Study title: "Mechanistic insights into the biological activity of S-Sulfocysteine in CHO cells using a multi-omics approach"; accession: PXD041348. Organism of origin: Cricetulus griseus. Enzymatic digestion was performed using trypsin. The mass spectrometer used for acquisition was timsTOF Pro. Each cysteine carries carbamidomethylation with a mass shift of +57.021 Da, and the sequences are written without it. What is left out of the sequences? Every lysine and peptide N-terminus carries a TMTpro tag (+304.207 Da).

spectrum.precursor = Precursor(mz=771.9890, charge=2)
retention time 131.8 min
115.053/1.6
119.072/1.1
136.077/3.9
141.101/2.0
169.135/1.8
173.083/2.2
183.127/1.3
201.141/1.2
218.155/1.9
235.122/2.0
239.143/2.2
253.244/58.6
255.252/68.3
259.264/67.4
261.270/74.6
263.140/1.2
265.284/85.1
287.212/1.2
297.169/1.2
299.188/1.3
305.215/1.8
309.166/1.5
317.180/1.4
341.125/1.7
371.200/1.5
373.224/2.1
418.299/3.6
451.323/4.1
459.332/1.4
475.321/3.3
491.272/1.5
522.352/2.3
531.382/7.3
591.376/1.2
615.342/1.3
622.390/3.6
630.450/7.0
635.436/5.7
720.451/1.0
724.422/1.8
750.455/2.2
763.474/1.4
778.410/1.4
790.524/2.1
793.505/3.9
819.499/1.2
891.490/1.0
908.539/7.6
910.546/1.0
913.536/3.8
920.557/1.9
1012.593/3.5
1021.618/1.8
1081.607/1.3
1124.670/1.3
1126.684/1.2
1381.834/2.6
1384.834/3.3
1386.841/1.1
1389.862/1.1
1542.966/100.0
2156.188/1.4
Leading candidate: LLVYDIAK
Estimated probability: 90%
Lower-ranked matches: none close
Elemental formula: C61[13C]14H125N11[15N]4O18; Monoisotopic mass: 1541.9678 Da; Error: -2.8 ppm; Share of listed intensity explained: 28%; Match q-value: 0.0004; Precursor neutral mass: 1541.963 Da; Order taken from the database: none
Assigned peaks: 451.32: y1 +K | 522.35: y2 +A | 635.44: y3 +I | 750.46: y4 +D | 913.54: y5 +Y | 1012.59: y6 +V | 418.30: b1 +L | 531.38: b2 +L | 630.45: b3 +V | 793.51: b4 +Y | 908.54: b5 +D | 1021.62: b6 +I | 763.47: precursor-NH3++ | 1542.97: precursor | 136.08: immonium Y | 305.22: tag ion